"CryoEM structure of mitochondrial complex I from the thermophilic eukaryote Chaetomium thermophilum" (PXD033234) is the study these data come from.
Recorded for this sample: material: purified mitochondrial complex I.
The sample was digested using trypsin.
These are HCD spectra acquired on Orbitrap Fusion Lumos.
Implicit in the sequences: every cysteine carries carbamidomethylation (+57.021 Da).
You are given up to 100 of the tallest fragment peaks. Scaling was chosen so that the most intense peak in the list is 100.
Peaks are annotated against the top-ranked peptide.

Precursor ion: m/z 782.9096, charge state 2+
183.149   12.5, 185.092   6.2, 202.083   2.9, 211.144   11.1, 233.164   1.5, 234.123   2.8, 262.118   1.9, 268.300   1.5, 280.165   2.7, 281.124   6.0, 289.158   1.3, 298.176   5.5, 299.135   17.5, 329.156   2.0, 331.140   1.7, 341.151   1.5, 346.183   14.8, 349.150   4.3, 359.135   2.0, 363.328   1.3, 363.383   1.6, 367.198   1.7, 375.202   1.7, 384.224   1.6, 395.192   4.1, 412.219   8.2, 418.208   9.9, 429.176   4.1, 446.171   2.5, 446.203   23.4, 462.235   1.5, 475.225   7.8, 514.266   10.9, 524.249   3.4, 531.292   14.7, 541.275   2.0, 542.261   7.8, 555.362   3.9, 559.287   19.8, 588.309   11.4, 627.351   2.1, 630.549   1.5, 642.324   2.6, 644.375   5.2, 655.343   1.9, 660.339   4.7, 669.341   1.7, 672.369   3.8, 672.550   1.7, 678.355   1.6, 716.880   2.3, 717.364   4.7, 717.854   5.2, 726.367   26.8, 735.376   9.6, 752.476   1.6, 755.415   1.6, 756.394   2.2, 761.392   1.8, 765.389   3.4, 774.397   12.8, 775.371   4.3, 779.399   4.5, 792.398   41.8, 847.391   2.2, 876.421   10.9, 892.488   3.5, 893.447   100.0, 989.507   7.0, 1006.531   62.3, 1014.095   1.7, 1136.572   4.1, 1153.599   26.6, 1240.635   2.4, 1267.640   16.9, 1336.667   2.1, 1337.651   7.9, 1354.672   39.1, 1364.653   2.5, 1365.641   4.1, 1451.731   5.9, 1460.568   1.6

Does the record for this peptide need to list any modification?
No.

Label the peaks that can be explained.
y3 +GRN at 346.183, y4 +E at 475.225, y5 +L at 588.309, y6 +F at 735.376, y7 +G at 792.398, y8 +T at 893.447, y9 +I at 1006.531, y10 +F at 1153.599, y11 +N at 1267.640, y12 +S at 1354.672, y13 +P at 1451.731, y13^2 at 726.367, b2 +LP at 211.144, b3 +S at 298.176, b4 +N at 412.219, b5 +F at 559.287, b6 +I at 672.369, b13^2 at 716.880, y3-NH3 at 329.156, y6-H2O at 717.364, y7-NH3 at 775.371, y8-NH3 at 876.421, y9-NH3 at 989.507, y10-NH3 at 1136.572, y12-H2O at 1336.667, y12-NH3 at 1337.651, y13-NH3^2 at 717.854, b3-H2O at 280.165, b4-NH3 at 395.192, b5-H2O at 541.275, b5-NH3 at 542.261, b6-NH3 at 655.343, b7-H2O at 755.415, b7-NH3 at 756.394, a2 at 183.149, a4 at 384.224, a5 at 531.292, a6 at 644.375, precursor-NH3^2 at 774.397, internal PS at 185.092, internal SN at 202.083, internal NF-CO at 234.123, internal NF at 262.118, internal PSN-H2O at 281.124, internal PSN at 299.135, internal SNF-H2O at 331.140, internal SNF at 349.150, internal NFI at 375.202, internal PSNF at 446.203, internal SNFI at 462.235

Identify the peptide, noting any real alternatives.
* LPSNFITGFLEGRN 99%

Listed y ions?
y3, y4, y5, y6, y7, y8, y9, y10, y11, y12 and y13.

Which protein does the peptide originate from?
NADH-ubiquinone oxidoreductase B14 subunit-like protein (CTHT_0023140, G0S4Q3, Chaetomium thermophilum), residues 111 to 124.